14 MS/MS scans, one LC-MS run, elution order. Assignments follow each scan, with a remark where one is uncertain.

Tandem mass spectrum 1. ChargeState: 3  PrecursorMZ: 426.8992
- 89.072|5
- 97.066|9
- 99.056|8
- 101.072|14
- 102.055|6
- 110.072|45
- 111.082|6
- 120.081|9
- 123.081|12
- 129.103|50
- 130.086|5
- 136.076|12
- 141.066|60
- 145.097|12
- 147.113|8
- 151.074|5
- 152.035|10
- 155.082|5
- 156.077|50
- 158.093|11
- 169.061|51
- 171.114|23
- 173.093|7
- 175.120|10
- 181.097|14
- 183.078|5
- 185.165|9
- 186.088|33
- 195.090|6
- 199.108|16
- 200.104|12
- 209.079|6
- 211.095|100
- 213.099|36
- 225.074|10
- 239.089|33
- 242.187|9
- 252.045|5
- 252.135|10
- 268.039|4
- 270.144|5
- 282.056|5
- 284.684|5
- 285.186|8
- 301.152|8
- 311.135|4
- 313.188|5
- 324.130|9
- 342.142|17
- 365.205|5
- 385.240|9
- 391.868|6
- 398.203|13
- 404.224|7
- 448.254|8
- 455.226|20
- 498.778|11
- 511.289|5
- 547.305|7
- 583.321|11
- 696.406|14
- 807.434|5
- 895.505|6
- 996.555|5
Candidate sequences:
1) ANPTAQLKIEGH [0.99]
Calculated mass: 1277.6728 Da; Error: +2.3 ppm; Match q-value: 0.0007
Ion assignments:
169.061  b2-NH3
156.077  y1
110.072  immonium H
213.099  y2
186.088  b2
455.226  b5
342.142  y3
101.072  immonium Q
696.406  y6
398.203  int PTAQ
498.778  y9++
583.321  y5
158.093  a2
252.135  int PTA-H2O
324.130  y3-H2O
448.254  y8++
301.152  int TAQ
404.224  b8-NH3++
547.305  y10++
895.505  y8
195.090  y2-H2O
102.055  immonium E
270.144  int PTA
807.434  b8-NH3
996.555  y9
313.188  int AQL
511.289  int PTAQL
365.205  y10+++

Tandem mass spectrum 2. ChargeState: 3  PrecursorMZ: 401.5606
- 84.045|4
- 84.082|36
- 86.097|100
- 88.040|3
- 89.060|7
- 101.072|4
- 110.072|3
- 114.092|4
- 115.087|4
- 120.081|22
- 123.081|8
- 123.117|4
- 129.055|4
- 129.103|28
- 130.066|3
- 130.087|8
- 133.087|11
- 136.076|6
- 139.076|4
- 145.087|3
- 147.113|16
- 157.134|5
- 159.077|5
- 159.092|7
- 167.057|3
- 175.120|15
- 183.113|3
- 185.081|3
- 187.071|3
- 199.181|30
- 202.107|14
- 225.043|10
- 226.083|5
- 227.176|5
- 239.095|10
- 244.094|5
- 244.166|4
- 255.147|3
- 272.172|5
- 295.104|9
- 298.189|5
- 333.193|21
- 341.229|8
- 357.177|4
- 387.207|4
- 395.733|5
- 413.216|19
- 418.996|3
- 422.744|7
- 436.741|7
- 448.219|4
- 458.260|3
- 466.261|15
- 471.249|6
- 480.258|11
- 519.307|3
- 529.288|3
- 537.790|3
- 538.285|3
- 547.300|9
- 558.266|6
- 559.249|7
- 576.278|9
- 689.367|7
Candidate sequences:
1) (+27.99)-IRDFRGVSPK [0.80]
Ion assignments:
86.097  immonium L/I
84.082  immonium K-NH3
129.103  y1-H2O
120.081  immonium F
413.216  b3
147.113  y1
480.258  b8++
130.087  y1-NH3
436.741  b7++
471.249  b8-H2O++
395.733  y7++
298.189  b2
244.166  y2
114.092  a1
387.207  b6++
88.040  immonium D

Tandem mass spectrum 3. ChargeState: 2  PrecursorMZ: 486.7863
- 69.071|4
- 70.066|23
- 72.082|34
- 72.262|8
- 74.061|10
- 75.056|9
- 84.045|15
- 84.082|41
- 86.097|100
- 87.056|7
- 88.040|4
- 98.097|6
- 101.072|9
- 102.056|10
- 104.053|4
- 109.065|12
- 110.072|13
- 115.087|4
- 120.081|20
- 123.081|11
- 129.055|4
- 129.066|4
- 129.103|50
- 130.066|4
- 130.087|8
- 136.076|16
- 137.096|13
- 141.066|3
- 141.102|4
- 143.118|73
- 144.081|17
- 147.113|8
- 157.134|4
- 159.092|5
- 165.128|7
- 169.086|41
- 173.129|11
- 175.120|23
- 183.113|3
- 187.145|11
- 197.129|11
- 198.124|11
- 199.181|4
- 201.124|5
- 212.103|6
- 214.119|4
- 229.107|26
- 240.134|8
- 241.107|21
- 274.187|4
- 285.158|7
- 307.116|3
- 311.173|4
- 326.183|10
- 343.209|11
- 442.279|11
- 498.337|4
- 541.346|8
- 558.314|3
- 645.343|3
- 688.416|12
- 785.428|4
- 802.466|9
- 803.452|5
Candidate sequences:
1) (+57.02)-INFVVPAR [0.75]
Ion assignments:
86.097  immonium L/I
143.118  a1
72.082  immonium V
70.066  immonium P
175.120  y1
120.081  immonium F
688.416  y6
197.129  int VP
442.279  y4
343.209  y3
326.183  y3-NH3
802.466  y7
541.346  y5
285.158  b2
87.056  immonium N
785.428  y7-NH3

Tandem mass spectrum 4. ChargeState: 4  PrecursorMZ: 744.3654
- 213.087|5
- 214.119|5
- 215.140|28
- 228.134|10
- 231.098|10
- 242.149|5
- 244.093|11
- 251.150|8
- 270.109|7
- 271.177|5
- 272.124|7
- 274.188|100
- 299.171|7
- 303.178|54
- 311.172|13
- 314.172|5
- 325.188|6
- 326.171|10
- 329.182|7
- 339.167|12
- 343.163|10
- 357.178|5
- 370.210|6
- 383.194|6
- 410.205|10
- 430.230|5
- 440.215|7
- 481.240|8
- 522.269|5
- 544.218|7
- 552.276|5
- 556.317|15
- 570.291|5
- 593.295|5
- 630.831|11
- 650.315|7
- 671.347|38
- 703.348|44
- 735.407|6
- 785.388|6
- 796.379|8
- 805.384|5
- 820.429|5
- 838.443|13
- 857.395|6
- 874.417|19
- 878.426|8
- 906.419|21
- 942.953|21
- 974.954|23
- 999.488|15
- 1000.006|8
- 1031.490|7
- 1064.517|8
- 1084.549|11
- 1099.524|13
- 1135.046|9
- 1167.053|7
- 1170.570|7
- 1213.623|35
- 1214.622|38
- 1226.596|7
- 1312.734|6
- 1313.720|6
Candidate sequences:
1) LTEGGLAAAEIHGYADTRPVM(+15.99)ANTTDAGR [0.90]
Calculated mass: 2973.4250 Da; Error: +2.5 ppm; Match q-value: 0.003
Ion assignments:
303.178  y3
703.348  y13++
671.347  y13-CH4SO++
215.140  b2
974.954  y18++
942.953  y18-CH4SO++
906.419  y17++
244.093  int EGG
228.134  int GGL
343.163  int AAAE
326.171  b3-H2O
796.379  y15++
1167.053  y22++
440.215  b5-H2O
1031.490  y19++
299.171  int GGLA
272.124  int AAE
785.388  b16++
383.194  b4-H2O
214.119  int AAA
805.384  y8
357.178  int EGGL
314.172  int AEI
242.149  int GLA

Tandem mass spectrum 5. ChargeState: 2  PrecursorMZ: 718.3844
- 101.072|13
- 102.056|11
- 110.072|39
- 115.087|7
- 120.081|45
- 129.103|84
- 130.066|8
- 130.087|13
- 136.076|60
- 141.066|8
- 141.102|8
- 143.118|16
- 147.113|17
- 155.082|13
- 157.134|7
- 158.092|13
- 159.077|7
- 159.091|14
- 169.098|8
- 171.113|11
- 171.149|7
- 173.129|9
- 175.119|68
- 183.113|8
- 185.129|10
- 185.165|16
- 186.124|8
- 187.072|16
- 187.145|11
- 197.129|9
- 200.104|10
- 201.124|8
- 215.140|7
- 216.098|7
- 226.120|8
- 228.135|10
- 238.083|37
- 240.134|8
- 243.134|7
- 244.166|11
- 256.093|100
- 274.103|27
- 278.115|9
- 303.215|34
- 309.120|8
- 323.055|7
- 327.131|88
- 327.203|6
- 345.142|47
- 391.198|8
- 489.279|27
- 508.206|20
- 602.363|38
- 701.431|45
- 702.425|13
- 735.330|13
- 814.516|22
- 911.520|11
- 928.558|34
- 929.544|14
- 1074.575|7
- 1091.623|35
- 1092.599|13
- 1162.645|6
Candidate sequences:
1) (+27.99)-GTSAYNLVLGEKR [0.90]
Calculated mass: 1434.7467 Da; Error: +5.3 ppm; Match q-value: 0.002
Ion assignments:
256.093  b3-H2O
327.131  b4-H2O
175.119  y1
136.076  immonium Y
345.142  b4
701.431  y6
602.363  y5
1091.623  y9
303.215  y2
928.558  y8
489.279  y4
274.103  b3
814.516  y7
508.206  b5
143.118  int LG-CO
187.072  b2
158.092  y1-NH3
735.330  b7
102.056  immonium E
171.113  int LG
228.135  int NL
278.115  int YN
391.198  int YNL
159.077  a2
327.203  int NLV

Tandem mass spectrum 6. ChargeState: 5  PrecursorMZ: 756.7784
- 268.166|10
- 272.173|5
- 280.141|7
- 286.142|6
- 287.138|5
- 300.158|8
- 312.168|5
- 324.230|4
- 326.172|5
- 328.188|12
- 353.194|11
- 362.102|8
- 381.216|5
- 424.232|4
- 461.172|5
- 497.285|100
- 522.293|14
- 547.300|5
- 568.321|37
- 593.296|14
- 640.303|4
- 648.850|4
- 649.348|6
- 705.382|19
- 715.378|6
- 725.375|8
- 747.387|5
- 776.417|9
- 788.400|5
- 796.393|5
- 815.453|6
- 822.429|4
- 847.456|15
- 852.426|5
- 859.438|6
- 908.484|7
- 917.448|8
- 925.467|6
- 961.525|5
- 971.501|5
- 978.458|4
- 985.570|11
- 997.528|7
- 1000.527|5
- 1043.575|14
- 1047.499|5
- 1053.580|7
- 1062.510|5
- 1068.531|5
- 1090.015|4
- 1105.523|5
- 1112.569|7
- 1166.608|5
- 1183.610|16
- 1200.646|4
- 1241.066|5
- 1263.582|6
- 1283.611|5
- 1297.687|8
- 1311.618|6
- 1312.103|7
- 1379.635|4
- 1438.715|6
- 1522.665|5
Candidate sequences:
1) LGSN(+0.98)GEVEATIRYEDFRPIDDGAVEPVAAHAPAPGR picked at isotope +2 [0.60]
Ion assignments:
497.285  y5
568.321  y6
705.382  y7
847.456  y9
522.293  y11++
1043.575  y11
353.194  y7++
268.166  int PVA
776.417  y8
300.158  int VEA
280.141  int AAH
286.142  int GEV
796.393  y23+++
326.172  int PID
547.300  int PVAAHA
312.168  y3-NH3
424.232  y9++

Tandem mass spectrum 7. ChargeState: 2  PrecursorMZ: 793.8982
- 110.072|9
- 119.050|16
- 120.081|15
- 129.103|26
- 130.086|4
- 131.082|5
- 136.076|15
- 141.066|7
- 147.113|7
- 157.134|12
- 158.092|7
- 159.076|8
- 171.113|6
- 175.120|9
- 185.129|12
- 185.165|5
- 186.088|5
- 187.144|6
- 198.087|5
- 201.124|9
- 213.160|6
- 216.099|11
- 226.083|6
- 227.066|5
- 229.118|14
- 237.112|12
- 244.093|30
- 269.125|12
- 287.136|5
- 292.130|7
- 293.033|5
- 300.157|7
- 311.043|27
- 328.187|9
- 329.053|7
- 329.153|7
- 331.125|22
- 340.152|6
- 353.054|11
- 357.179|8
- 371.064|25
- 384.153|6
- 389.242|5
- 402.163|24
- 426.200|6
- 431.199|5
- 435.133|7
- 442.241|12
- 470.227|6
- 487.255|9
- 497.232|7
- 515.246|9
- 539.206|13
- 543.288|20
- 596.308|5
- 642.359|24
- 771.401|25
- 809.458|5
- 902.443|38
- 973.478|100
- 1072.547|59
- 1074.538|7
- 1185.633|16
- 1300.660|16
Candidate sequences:
1) ASQDLVAMEVTLD(-18.01)GR [0.85]
Calculated mass: 1585.7770 Da; Error: +3.0 ppm; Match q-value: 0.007
Ion assignments:
973.478  y9
1072.547  y10
902.443  y8
244.093  int QD
771.401  y7
402.163  b4
642.359  y6
331.125  int SQD
543.288  y5
1300.660  y12
1185.633  y11
229.118  int DL
442.241  y4
269.125  b3-H2O
216.099  int SQ
487.255  a5
201.124  int VT
175.120  y1
328.187  int DLV
515.246  b5
357.179  int QDL
159.076  b2
329.153  y3
141.066  b2-H2O
497.232  b5-H2O
158.092  y1-NH3
384.153  b4-H2O
171.113  int VA
213.160  int LV
198.087  int SQ-H2O
131.082  a2
287.136  b3
185.165  int LV-CO
431.199  int VAME
596.308  b6-H2O

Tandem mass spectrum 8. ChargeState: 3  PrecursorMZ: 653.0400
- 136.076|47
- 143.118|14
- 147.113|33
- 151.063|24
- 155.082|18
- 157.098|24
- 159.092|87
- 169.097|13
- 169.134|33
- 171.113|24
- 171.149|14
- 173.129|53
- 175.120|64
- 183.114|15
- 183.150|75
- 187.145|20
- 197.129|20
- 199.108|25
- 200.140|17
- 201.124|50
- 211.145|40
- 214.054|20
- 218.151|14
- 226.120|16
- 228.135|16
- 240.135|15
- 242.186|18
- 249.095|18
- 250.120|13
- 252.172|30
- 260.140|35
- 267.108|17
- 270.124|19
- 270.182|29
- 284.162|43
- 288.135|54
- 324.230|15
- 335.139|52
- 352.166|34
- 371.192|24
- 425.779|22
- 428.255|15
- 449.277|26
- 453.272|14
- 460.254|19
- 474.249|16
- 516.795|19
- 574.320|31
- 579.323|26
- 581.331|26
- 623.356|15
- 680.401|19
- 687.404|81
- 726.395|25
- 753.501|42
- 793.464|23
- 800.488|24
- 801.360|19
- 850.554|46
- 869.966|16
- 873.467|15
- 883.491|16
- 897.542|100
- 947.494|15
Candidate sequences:
1) (+27.99)-KISSM(+15.99)KDLLPILEQVAK [0.85]
Calculated mass: 1956.0966 Da; Error: +0.8 ppm; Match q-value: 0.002
Ion assignments:
897.542  y8
687.404  y6
201.124  y2-NH3
147.113  y1
574.320  y5
252.172  b2-H2O
270.182  b2
581.331  int PILEQ
449.277  y8++
157.098  b1
371.192  int LEQ
800.488  y7
680.401  int PILEQV
242.186  a2
200.140  y2-H2O
883.491  b8-CH4SO
474.249  b8++
324.230  int LLP
428.255  y4-NH3
947.494  b8
218.151  y2
453.272  int PILE

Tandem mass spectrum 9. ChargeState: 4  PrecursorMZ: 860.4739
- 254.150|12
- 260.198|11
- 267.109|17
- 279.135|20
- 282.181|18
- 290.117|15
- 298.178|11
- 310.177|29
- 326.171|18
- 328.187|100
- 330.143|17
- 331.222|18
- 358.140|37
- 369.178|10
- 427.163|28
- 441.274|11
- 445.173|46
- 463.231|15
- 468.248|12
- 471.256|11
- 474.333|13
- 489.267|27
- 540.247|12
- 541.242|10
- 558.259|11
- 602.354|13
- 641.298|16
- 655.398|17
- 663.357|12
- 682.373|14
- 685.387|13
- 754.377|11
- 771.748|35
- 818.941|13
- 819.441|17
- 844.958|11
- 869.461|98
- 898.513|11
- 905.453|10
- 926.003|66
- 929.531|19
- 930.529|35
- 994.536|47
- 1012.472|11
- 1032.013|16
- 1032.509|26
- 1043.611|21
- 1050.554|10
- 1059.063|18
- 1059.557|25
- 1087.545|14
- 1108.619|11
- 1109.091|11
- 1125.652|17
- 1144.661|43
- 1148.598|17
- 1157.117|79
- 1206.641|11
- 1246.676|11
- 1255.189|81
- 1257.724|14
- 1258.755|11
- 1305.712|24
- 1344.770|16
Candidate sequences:
1) EVVISATKTPVPVEHLTSSVQVITGEYIERR picked at isotope +1 [0.90]
Calculated mass: 3436.8566 Da; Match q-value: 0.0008
Ion assignments:
328.187  b3
869.461  y15++
1255.189  y22++
1157.117  y20++
926.003  y16++
994.536  y17++
930.529  b9 M+1
771.748  y20+++
310.177  b3-H2O
1059.557  y18++ M+1
1305.712  y23++
929.531  b9
326.171  int PVE
331.222  y2
1059.063  y18++
267.109  int EH
819.441  y14++ M+1
1125.652  b11
1148.598  y20-NH3++
463.231  int PVEH
682.373  y11++
818.941  y14++
663.357  y17+++
298.178  int TPV
1246.676  y22-NH3++
1108.619  b11-NH3
1206.641  y21++
441.274  b4
905.453  y7-NH3
1050.554  y18-NH3++

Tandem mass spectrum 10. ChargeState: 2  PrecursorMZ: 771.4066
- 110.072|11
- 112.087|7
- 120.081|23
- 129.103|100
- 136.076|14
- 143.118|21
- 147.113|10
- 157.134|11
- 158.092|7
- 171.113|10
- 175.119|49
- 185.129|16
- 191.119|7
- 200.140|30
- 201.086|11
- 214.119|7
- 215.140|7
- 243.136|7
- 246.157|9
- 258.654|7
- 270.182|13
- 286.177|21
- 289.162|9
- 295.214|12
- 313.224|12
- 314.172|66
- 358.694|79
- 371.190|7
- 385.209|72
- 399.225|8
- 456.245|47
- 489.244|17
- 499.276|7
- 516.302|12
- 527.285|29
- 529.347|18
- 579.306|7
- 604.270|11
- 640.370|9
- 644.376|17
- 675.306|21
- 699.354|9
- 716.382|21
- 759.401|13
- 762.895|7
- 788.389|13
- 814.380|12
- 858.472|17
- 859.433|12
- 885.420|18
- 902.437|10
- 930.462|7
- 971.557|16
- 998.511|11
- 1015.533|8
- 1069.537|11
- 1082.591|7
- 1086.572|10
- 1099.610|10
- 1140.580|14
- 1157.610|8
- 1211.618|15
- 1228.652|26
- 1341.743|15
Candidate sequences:
1) (+27.99)-TAIAAALADAENRAR [0.90]
Calculated mass: 1540.7958 Da; Error: +1.9 ppm; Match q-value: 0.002
Ion assignments:
385.209  b4
314.172  b3
175.119  y1
456.245  b5
527.285  b6
1228.652  y12
286.177  a3
716.382  y6
885.420  y8-NH3
185.129  int AI
1341.743  y13
1211.618  y12-NH3
1140.580  y11-NH3
814.380  y7-NH3
516.302  y4
998.511  y9-NH3
1069.537  y10-NH3
157.134  int AI-CO
201.086  b2
902.437  y8
1086.572  y10
640.370  b7
699.354  y6-NH3
246.157  y2
1015.533  y9
1157.610  y11
499.276  y4-NH3
214.119  int AAA
762.895  precursor-NH3++
158.092  y1-NH3
112.087  immonium R-NH3
579.306  y11++

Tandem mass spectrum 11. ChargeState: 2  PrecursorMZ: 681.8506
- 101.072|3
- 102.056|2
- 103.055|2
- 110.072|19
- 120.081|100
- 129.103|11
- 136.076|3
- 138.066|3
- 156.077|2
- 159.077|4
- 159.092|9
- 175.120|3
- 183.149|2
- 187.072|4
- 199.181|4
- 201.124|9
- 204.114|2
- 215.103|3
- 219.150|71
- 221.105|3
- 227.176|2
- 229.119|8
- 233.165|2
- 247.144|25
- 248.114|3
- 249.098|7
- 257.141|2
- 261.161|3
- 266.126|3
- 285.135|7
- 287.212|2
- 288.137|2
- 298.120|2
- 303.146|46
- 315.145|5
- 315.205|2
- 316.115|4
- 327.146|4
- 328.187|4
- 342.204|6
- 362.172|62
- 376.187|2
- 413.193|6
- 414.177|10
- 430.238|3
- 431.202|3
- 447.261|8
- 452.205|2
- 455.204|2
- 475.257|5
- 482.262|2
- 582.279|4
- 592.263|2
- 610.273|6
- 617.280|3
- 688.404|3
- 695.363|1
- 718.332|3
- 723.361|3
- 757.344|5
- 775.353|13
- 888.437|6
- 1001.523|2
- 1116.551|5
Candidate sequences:
1) FVDLIGTWQHF [0.99]
Calculated mass: 1361.6768 Da; Error: +7.2 ppm; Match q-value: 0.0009
Ion assignments:
120.081  immonium F
219.150  a2
362.172  b3
303.146  y2
247.144  b2
110.072  immonium H
775.353  y6
414.177  y3-NH3
201.124  int DL-CO
159.092  immonium W
229.119  int DL
447.261  a4
285.135  y2-H2O
413.193  y3-H2O
888.437  y7
342.204  int DLI
475.257  b4
315.145  int WQ
1116.551  y9
757.344  y6-H2O
328.187  int VDL
159.077  int GT
199.181  int LI-CO
617.280  y4
431.202  y3
266.126  int QH
101.072  immonium Q
718.332  y5
215.103  int VD
452.205  int WQH
227.176  int LI
1001.523  y8
288.137  int TW

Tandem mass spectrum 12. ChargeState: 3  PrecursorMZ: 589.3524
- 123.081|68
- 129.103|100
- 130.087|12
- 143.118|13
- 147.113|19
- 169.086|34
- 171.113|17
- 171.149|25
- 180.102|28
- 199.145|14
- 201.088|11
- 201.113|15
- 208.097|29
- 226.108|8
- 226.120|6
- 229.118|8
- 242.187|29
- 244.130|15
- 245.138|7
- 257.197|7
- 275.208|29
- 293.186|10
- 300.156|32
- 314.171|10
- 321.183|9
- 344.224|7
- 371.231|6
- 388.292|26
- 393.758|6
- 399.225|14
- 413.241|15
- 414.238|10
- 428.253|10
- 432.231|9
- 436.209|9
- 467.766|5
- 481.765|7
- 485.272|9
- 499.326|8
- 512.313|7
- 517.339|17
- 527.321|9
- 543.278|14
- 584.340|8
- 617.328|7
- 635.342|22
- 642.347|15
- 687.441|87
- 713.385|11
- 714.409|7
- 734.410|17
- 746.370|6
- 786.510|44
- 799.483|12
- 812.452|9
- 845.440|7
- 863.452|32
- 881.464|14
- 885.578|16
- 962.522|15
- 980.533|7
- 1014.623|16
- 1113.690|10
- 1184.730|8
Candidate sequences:
1) VGSLQVVLSVEKLQHK picked at isotope +2 [0.45]
Ion assignments:
129.103  a2
147.113  y1
244.130  b3
130.087  y1-NH3
485.272  b5
584.340  b6
226.120  b3-H2O

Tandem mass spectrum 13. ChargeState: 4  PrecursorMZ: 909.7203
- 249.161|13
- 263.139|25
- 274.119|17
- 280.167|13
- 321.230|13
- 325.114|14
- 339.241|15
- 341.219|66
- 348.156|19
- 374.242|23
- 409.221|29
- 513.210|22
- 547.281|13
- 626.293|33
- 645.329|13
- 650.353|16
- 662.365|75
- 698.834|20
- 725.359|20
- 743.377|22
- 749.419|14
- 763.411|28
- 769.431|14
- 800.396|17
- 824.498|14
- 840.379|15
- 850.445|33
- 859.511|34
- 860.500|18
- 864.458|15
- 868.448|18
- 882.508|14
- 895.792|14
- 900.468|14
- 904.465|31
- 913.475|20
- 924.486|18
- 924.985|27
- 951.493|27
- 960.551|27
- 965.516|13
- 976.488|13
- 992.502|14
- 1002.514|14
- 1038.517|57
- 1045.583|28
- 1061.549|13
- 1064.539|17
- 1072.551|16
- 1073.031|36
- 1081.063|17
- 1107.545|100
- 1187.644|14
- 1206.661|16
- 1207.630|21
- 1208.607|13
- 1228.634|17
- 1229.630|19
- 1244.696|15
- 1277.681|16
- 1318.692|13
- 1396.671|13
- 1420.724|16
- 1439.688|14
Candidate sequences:
1) LNLPSLMLYGGSIMPGTFQGHDVTIQDVFEAVGK picked at isotope +1 [0.90]
Calculated mass: 3633.8211 Da; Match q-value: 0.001
Ion assignments:
341.219  b3
1073.031  y20++
1045.583  b9
374.242  y4
348.156  int FEA
1229.630  b12-NH3
1228.634  b12-H2O
1064.539  y20-NH3++
1420.724  y13
650.353  y6
864.458  y8
769.431  b7
749.419  y7
882.508  b8
992.502  y9

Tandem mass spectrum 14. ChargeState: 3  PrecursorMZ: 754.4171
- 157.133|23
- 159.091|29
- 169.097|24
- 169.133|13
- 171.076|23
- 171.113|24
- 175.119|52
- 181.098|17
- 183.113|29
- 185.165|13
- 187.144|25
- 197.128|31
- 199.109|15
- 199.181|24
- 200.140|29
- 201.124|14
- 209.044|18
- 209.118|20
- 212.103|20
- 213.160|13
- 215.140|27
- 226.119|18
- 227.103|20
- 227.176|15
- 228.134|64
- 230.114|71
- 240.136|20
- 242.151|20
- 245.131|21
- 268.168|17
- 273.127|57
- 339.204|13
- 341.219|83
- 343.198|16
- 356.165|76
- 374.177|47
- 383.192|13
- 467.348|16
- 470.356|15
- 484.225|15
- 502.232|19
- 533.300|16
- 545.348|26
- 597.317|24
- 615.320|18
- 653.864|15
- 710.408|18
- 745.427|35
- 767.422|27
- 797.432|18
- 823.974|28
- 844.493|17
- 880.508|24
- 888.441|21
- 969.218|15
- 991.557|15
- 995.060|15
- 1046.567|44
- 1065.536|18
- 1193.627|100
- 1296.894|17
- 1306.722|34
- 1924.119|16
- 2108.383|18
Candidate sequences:
1) (+27.99)-MLTQLLNLIFGSKNDREIK [0.85]
Calculated mass: 2260.2249 Da; Error: +2.0 ppm; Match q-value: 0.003
Ion assignments:
1193.627  y10
341.219  int LLN
356.165  b3-H2O
273.127  b2
374.177  b3
1046.567  y9
1306.722  y11
823.974  y14++
767.422  y13++
545.348  y4
880.508  y15++
597.317  y10++
245.131  a2
502.232  b4
615.320  b5
710.408  y12++
343.198  int LTQ
653.864  y11++
484.225  b4-H2O
995.060  y17++

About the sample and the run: Biological source: Nitrospira moscoviensis. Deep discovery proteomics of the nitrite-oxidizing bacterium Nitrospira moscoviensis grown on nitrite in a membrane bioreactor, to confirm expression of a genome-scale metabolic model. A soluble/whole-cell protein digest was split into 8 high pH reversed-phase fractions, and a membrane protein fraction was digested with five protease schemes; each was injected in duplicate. Sample details: strain: M-1; genome: NZ_CP011801.1; material: cells; medium: NOB mineral salts medium with nitrite; setting: membrane bioreactor, steady state; extract: membrane protein fraction (DDM solubilised). The digesting enzyme was trypsin. Source instrument: Q Exactive.